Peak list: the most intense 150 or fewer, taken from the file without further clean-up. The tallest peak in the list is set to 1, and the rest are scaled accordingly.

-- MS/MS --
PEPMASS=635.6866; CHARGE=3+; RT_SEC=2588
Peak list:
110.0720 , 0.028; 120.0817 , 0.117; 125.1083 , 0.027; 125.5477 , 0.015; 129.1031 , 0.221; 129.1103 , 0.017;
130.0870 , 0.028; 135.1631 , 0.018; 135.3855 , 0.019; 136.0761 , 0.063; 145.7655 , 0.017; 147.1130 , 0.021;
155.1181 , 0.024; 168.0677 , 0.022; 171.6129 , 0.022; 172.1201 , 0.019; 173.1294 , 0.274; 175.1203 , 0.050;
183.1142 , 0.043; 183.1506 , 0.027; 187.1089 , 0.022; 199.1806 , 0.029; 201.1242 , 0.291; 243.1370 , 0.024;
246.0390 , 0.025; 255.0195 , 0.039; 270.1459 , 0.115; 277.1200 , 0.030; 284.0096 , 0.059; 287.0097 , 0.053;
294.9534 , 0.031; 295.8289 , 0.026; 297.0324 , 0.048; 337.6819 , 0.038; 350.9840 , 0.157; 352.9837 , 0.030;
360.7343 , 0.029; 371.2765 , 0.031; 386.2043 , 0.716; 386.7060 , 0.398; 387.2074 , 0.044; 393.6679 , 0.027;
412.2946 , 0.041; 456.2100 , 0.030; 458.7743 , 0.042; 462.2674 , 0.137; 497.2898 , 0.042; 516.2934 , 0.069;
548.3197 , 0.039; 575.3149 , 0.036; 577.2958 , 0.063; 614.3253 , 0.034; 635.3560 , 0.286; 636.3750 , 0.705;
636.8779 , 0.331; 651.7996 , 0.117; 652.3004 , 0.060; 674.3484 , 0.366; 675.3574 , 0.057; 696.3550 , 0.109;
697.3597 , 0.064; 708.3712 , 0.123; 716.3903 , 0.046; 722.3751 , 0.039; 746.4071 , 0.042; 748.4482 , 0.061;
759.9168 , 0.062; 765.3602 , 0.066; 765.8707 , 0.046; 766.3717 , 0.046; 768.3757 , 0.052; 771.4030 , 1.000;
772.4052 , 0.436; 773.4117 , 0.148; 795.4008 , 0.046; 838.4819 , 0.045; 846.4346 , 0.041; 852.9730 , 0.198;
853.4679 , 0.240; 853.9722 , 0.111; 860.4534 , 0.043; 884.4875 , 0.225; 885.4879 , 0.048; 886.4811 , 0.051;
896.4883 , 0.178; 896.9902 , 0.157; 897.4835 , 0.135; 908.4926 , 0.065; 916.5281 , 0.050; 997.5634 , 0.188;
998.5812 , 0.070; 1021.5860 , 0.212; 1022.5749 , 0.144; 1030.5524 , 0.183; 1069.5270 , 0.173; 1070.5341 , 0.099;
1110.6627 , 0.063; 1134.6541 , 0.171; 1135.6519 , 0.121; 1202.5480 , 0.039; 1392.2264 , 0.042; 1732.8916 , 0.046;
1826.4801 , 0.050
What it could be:
- LSSVSPSHLLLPPDTVSR, probability 0.99
Modifications: none | Precursor error: +0.7 ppm | Cleavages seen: 11 of 17 | From protein: SAM pointed domain-containing Ets transcription factor (SPDEF, O95238) | Protein positions: 8-25 | Species: Homo sapiens | Observed mass: 1904.038 Da
Identified fragments: 110.0720 immonium H, 173.1294 a2, 175.1203 y1, 183.1142 b2-H2O, 187.1089 int. SV, 201.1242 b2, 270.1459 b3-H2O, 337.6819 y6++, 386.2043 y7++, 386.7060 y7++ isotope, 387.2074 y7++ 2nd isotope, 462.2674 y4, 548.3197 int. PSHLL, 577.2958 y5, 674.3484 y6, 675.3574 y6 isotope, 759.9168 y14++, 771.4030 y7, 772.4052 y7 isotope, 773.4117 y7 2nd isotope, 795.4008 b8, 852.9730 y16++, 853.4679 y16++ isotope, 853.9722 y16++ 2nd isotope, 884.4875 y8, 885.4879 y8 isotope, 896.4883 y17++, 896.9902 y17++ isotope, 908.4926 b9, 997.5634 y9, 1021.5860 b10, 1110.6627 y10, 1134.6541 b11, 1135.6519 b11 isotope

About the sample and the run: The sample material stems from Homo sapiens. Fragmentation method: HCD.